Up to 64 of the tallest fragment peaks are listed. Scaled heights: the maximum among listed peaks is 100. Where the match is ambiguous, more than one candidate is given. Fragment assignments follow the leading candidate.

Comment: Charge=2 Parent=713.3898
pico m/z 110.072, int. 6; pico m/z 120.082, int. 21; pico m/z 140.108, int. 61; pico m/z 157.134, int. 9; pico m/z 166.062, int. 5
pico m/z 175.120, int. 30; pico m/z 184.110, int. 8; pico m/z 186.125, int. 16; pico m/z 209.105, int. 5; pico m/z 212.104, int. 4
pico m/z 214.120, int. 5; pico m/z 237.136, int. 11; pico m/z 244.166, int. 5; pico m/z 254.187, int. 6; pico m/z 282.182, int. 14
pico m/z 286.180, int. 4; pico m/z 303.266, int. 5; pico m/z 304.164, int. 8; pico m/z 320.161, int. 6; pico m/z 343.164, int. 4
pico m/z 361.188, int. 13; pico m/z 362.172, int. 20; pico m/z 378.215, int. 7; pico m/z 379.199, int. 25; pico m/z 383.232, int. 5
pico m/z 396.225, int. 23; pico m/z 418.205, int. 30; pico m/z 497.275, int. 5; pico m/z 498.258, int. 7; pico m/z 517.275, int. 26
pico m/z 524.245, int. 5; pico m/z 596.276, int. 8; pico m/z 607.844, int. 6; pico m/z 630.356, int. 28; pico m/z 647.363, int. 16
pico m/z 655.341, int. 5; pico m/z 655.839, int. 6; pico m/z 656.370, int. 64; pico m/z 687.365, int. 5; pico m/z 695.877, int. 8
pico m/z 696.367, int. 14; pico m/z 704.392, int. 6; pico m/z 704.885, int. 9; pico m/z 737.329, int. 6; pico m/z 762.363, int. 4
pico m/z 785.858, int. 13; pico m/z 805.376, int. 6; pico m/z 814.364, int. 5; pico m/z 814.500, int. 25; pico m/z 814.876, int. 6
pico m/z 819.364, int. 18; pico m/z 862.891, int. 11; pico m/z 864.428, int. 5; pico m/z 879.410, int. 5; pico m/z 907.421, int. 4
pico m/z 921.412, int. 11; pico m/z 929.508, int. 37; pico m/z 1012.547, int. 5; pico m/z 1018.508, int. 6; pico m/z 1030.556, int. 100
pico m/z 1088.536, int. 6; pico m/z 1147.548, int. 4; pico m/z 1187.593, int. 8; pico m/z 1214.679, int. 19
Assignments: 175.120 is y1+ +R; 304.164 is y2+ +E; 418.205 is y3+ +N; 517.275 is y4+ +V; 630.356 is y5+ +L; 929.508 is y7+ +DK(+56.03); 1030.556 is y8+ +T; 1214.679 is y9+ +K(+56.03); 607.844 is y9++; 656.370 is y10++ +P; 212.104 is b2+ +NP; 396.225 is b3+ +K(+56.03); 497.275 is b4+ +T; 1012.547 is y8-H2O+; 647.363 is y10-H2O++; 378.215 is b3-H2O+; 379.199 is b3-NH3+; 184.110 is a2+; 704.392 is precursor-H2O++; 704.885 is precursor-NH3++; 186.125 is int. VN-CO; 214.120 is int. VN; 254.187 is int. PK(+56.03)-CO; 282.182 is int. PK(+56.03); 343.164 is int. VNE; 383.232 is int. PK(+56.03)T; 498.258 is int. PK(+56.03)TD
First choice: NPK(+56.03)TDK(+56.03)LVNER, strong, 90%
Modified residues: propionylation on K3 and propionylation on K6; Molecular formula: C61H104N18O21; Explained intensity: 58%; Bond coverage: 9 of 10; Taxon: Homo sapiens; Observed mass: 1424.765 Da; Stretches of unproven order: D5-K6

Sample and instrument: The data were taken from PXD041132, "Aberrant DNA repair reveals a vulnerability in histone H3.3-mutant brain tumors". The sample derives from Homo sapiens. Protein digestion was performed with trypsin. Fragmentation was carried out by HCD, with Q Exactive HF as the instrument.